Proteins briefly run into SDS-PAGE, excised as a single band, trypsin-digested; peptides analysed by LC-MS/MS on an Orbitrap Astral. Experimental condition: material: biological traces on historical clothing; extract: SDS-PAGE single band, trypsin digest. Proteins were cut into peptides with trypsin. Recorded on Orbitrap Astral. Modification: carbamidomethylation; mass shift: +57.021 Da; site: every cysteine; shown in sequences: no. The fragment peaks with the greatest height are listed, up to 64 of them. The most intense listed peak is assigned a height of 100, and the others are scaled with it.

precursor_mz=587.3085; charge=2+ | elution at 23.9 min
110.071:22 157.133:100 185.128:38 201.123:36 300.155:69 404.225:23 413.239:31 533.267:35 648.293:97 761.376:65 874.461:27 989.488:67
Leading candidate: AIDLIDEAASR
Confidence: secure
Modified residues: none | Formula: C49H84N14O19 | Calculated monoisotopic mass: 1172.6037 Da | Precursor error: -1.1 ppm | Bonds covered: 6 of 10 | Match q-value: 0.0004 | Order not fixed by the main ion series: A1-I2, A8-R11
Ion assignments: 404.225 y4, 533.267 y5, 648.293 y6, 761.376 y7, 874.461 y8, 989.488 y9, 185.128 b2, 300.155 b3, 413.239 b4, 157.133 a2